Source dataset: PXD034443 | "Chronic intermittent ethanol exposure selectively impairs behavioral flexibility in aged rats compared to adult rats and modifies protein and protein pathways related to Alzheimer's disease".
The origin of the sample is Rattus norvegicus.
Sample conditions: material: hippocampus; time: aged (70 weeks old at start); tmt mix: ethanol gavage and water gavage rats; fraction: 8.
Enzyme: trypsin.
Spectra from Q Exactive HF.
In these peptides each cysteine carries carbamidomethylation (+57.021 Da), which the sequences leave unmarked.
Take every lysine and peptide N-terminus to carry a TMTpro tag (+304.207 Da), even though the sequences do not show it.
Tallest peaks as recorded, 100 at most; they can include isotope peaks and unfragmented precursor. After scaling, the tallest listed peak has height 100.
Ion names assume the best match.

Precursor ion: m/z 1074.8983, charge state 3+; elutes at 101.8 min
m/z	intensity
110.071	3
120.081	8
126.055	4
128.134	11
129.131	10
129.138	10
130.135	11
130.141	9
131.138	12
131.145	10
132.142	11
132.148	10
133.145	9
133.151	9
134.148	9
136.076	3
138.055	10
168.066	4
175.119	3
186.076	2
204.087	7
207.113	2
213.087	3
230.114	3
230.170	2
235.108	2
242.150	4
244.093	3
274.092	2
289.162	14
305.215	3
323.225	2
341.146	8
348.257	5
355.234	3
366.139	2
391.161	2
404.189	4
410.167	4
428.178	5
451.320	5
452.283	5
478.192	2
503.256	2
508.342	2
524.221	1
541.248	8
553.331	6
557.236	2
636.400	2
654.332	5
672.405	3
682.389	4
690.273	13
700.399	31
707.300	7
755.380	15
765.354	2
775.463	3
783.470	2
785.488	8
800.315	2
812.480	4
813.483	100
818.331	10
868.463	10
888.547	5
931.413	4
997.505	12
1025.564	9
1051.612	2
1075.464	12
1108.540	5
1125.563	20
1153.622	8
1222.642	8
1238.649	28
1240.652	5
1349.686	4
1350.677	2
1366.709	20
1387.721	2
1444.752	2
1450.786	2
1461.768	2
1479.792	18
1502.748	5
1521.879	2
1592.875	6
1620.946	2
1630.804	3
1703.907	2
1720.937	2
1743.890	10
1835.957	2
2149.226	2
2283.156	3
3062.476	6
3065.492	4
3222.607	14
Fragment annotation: b4 (813.483), b3 (700.399), y10 (1238.649), y9 (1125.563), y11 (1366.709), y12 (1479.792), y6 (755.380), y2 (289.162), PDQSFD internal (690.273), reporter ion (131.138), y8 (997.505), reporter ion (128.134), reporter ion (130.135), reporter ion (132.142), reporter ion (129.138), b12 (1743.890), reporter ion (131.145), reporter ion (132.148), y7 (868.463), reporter ion (129.131), reporter ion (133.145), reporter ion (130.141), reporter ion (133.151), b6 (1025.564), reporter ion (134.148), y4 (541.248), b7 (1153.622), imm. F (120.081), PDQ internal (341.146), a4 (785.488), b8-H2O (1222.642), b2 (553.331), y13 (1592.875), b1 (452.283), y5 (654.332), b8 (1240.652), y9-NH3 (1108.540), b10 (1502.748), PDQS internal (428.178), y3 (404.189), y11-NH3 (1349.686), b3-H2O (682.389), QL internal (242.150), a3 (672.405), DQ internal (244.093), y1 (175.119), PD internal (213.087), b11 (1630.804), cleaved tag (305.215), QLL internal (355.234), imm. H (110.071), y14 (1720.937), b9 (1387.721), DQSF internal (478.192), FDQ internal (391.161), SF internal (235.108), y14-NH3 (1703.907), y15 (1835.957), SF-CO internal (207.113), y4-NH3 (524.221)
Peptide call: FTFIPDQSFDQLLQLQEITLHN[+0.9840]NR
Confidence: high, 99%
Elemental formula: C140[13C]7H225N35[15N]2O44; Monoisotopic mass: 3221.6682 Da; Precursor error: +1.5 ppm; Intensity explained: 78%; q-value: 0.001; Order not fixed by the main ion series: P5-D6